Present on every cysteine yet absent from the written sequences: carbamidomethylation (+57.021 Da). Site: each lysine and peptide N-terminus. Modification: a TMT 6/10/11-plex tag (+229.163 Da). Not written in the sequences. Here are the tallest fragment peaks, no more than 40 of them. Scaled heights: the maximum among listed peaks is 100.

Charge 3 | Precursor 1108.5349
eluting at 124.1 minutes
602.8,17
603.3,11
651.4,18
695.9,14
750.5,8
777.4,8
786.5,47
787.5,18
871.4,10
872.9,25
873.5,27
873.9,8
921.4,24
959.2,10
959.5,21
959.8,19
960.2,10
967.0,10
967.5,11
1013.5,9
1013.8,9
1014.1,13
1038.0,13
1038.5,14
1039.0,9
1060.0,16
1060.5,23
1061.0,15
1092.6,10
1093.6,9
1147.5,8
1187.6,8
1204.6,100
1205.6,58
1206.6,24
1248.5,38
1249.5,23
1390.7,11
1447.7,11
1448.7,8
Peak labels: y16(2+) 967.5, y18(2+) +PS 1060.0, y21(2+) +GSF 1204.6, b11 1390.7, b12 or y25(2+) 1447.7
Sequence: TVCLPDGSFPSGSECHISGWGVTETGK
How sure: 0.60

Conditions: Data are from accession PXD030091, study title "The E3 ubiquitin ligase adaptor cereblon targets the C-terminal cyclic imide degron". Organisms in this study: Homo sapiens and Bos taurus. Recorded for this sample: material: eye lens; extract: tryptic peptides, high-pH reversed-phase fraction; fraction: 4. Proteins were cut into peptides with trypsin. MS instrument: Orbitrap Fusion Lumos | fragmentation: CID. Fragments were measured at unit resolution, so match them within 0.5 m/z.